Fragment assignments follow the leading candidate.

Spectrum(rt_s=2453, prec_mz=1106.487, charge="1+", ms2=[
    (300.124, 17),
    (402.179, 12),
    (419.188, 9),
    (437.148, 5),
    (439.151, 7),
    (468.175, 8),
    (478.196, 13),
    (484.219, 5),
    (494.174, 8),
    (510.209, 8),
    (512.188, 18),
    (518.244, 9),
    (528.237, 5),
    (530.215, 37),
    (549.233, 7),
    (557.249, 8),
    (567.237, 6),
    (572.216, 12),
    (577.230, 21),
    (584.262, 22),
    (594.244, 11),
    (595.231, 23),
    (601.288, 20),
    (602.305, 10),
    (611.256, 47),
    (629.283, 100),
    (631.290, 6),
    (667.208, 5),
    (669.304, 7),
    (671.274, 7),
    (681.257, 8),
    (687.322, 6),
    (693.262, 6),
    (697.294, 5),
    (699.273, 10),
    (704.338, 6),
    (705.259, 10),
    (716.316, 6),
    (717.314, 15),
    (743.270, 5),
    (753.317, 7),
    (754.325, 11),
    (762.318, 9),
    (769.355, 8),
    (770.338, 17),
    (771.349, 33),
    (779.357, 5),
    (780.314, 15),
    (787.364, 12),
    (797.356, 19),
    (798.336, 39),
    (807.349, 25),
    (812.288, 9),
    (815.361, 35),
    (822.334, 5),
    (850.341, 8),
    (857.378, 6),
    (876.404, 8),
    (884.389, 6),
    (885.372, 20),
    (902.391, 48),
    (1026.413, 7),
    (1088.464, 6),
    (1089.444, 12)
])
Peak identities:
  530.215 b5
  629.283 b6 +V
  815.361 b7 +W
  902.391 b8 +S
  687.322 y5-H2O
  797.356 b7-H2O
  798.336 b7-NH3
  884.389 b8-H2O
  885.372 b8-NH3
  601.288 a6
  787.364 a7
  1088.464 parent-H2O
  1089.444 parent-NH3
  300.124 internal NGQ
Rank 1: TENGQVWSW, 99%
Mods: none
Molecular formula: C50H67N13O16
Monoisotopic mass: 1105.4829 Da
Matched intensity: 41%
Backbone bonds with an ion: 4 of 8
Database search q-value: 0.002
Protein: E3 ubiquitin-protein ligase HERC2 (HERC2, O95714)
Location: 621-629
Species: Homo sapiens

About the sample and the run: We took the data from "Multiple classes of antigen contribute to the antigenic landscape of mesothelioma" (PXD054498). Organism(s): Homo sapiens. Sample details: material: pleural effusion cells; clinical group: epithelioid malignant pleural mesothelioma; extract: HLA class I peptides (W6/32 immunoprecipitation). Digestion protocol: none (no protease). Acquisition was done on Bruker Daltonics timsTOF series.